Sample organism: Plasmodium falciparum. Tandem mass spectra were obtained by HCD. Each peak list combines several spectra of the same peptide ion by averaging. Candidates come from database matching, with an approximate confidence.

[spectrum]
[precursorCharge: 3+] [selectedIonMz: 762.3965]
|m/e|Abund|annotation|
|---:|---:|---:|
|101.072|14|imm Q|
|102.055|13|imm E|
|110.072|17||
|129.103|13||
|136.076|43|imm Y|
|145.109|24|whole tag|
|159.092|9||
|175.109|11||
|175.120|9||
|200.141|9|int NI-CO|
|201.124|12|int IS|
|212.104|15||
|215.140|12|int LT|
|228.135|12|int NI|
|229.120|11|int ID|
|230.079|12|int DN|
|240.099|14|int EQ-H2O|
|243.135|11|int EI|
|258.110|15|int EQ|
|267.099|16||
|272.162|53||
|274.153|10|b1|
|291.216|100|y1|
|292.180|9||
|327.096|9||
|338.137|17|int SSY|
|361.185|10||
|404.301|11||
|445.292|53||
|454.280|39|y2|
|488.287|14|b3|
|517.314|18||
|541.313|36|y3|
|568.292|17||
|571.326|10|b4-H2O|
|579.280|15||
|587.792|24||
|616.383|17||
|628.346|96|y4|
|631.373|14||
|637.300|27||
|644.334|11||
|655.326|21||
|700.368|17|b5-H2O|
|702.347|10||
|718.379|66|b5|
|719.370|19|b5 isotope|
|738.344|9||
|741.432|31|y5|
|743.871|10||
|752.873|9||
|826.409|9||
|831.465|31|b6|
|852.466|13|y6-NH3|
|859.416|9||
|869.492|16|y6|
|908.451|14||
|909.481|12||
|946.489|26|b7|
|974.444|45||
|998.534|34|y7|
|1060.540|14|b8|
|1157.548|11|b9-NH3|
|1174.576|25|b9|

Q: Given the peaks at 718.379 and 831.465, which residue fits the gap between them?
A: It works out to 113.086, which fits leucine or isoleucine (L/I) (residue mass 113.084).

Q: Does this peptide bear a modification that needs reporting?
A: Yes. Reportable: an iTRAQ 4-plex tag on the N-terminus and an iTRAQ 4-plex tag on K17.

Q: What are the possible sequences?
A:
#1 [iTRAQ4plex]-ELTTEIDNNIEQISSYK[iTRAQ4plex] (99%)

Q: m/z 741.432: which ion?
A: m/z 741.432 = y5; the last 5 residues (ISSYK), charge 1+.

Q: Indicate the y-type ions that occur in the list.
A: y1, y2, y3, y4, y5, y6 and y7.